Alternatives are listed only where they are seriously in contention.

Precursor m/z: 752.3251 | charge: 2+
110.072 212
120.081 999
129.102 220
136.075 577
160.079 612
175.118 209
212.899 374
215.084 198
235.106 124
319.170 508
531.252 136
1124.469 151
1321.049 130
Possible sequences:
#1 MTFSFEETPDGSR, probable
Modified residues: none
Elemental formula: C64H94N16O24S
Monoisotopic mass: 1502.6348 Da
Intensity explained: 52%
Cleavages seen: 4 of 12
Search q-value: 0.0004
Precursor neutral mass: 1502.636 Da
Order not fixed by the main ion series: M1-F3, S4-T8, P9-D10, G11-S12
What each peak is: {"120.081": "immonium F", "175.118": "y1+", "215.084": "b2-H2O+", "235.106": "int. FS", "319.170": "y3+", "531.252": "y5+", "1124.469": "y10+"}

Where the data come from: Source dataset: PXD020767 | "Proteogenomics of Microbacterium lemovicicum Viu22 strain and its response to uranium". organism=Microbacterium sp. LEw-1055. Sample conditions: strain: Viu22. Peptides were produced with trypsin as the protease. Source instrument: Q Exactive HF.